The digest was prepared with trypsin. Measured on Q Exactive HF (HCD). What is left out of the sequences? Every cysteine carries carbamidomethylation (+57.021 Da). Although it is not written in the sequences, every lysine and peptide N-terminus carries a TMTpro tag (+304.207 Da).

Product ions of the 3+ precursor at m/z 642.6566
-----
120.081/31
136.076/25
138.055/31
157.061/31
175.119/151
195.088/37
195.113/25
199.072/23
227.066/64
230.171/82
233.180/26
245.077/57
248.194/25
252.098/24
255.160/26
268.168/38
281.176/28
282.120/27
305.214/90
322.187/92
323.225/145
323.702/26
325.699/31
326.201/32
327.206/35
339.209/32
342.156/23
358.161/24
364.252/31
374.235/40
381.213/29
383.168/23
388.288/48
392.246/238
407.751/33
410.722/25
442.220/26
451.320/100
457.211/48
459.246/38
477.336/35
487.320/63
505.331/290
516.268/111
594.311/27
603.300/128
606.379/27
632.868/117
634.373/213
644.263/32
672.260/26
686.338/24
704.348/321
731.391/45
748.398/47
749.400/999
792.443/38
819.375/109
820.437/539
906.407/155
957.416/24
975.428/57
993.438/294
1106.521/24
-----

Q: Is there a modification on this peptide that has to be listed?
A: No, none to report.

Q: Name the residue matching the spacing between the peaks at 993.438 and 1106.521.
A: The interval measures 113.083 and matches leucine or isoleucine (L/I), residue mass 113.084.

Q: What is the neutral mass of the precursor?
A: 1924.948 Da, found by subtracting 1.00728 from the m/z and multiplying the difference by 3.

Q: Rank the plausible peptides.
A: SLEDALSSDTSGHFR (very high, 99%)

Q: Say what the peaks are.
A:
m/z 749.400: b4
m/z 820.437: b5
m/z 704.348: y6
m/z 993.438: y9
m/z 505.331: b2
m/z 392.246: b1
m/z 634.373: b3
m/z 906.407: y8
m/z 175.119: y1
m/z 603.300: y5
m/z 516.268: y4
m/z 819.375: y7
m/z 322.187: y2
m/z 305.214: intact tag
m/z 227.066: int(ED-H2O)
m/z 487.320: b2-H2O
m/z 245.077: int(ED)
m/z 975.428: y9-H2O
m/z 731.391: b4-H2O
m/z 459.246: y3
m/z 792.443: a5
m/z 195.088: int(GH)
m/z 477.336: a2
m/z 120.081: Imm-F
m/z 364.252: a1
m/z 282.120: int(SGH)
m/z 606.379: a3
m/z 442.220: y3-NH3
m/z 686.338: y6-H2O
m/z 1106.521: y10
m/z 358.161: int(LED)
m/z 342.156: int(GHF)
m/z 383.168: int(TSGH)